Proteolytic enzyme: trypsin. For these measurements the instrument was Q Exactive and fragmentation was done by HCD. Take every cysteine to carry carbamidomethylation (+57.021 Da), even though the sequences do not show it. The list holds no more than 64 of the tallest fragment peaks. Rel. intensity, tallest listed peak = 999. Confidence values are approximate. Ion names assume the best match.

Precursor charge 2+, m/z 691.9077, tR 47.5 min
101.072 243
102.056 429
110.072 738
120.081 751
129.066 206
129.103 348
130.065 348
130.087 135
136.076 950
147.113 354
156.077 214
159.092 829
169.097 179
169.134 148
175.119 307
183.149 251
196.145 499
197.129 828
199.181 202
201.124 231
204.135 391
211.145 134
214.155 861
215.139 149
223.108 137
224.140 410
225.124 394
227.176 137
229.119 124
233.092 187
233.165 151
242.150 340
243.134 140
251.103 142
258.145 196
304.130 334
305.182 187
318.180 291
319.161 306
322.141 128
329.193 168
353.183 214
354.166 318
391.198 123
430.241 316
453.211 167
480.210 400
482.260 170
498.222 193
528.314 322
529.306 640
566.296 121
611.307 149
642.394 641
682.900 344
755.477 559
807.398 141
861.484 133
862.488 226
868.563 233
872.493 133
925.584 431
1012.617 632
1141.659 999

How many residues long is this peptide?
Length: 13 residues.

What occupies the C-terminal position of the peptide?
That is arginine (R).

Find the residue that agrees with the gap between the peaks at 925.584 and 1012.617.
A difference of 87.033 is observed; it matches serine (S), residue mass 87.032.

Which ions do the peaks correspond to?
101.07 a1, 102.06 imm(E), 175.12 y1, 214.16 a2, 224.14 b2-H2O, 225.12 b2-NH3, 242.15 b2, 258.15 int. SGL, 329.19 y3, 353.18 b3-H2O, 354.17 b3-NH3, 430.24 y4, 498.22 b5-NH3, 529.31 y5, 611.31 b6-NH3, 642.39 y6, 682.90 precursor-H2O++, 755.48 y7, 868.56 y8, 925.58 y9, 1012.62 y10, 1141.66 y11

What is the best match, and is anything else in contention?
QLESGLLLVTGPR
Assignment confidence: almost certain, 99%

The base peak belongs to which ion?
Identity of m/z 1141.659: y11 - the last 11 residues (ESGLLLVTGPR), charge 1+.

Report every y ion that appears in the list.
y1, y3, y4, y5, y6, y7, y8, y9, y10 and y11.